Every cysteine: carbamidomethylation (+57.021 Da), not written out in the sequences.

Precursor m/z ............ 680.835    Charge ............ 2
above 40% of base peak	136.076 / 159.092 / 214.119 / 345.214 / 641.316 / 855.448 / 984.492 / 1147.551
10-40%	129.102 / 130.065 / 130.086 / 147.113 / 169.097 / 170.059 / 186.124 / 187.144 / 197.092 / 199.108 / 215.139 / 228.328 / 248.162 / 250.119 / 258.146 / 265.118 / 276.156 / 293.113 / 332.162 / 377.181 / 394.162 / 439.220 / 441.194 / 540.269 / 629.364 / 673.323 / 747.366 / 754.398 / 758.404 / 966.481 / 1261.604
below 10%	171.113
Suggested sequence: VNYETITTYEK
Confidence: confident
Other contenders: n/a
Monoisotopic mass: 1359.6558 Da | Matched intensity: 71% | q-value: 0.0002 | Protein match: PilC1 (pilC1, B6SE66) | Position in protein: 1199-1209 | Organism: Kingella kingae | Measured neutral mass: 1359.655 Da
What each peak is: b2 at 214.12; y7 at 855.45; y9 at 1147.55; y8 at 984.49; y5 at 641.32; immonium Y at 136.08; int(TI-28) at 187.14; y1 at 147.11; y1-18 at 129.10; y4 at 540.27; y6 at 754.40; y3 at 439.22; b2-17 at 197.09; y1-17 at 130.09; y8-18 at 966.48; int(TY) at 265.12; a2 at 186.12; y10 at 1261.60; int(YE) at 293.11; b3 at 377.18; int(TI) at 215.14; y2 at 276.16; y2-18 at 258.15; int(YET) at 394.16

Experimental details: The sample was taken from Kingella kingae PYKK081. Conditions of this sample: strain: KK03; genotype: wild type; material: purified type IV pili; medium: chocolate agar. Cleaved with trypsin. Instrument = Orbitrap Exploris 480.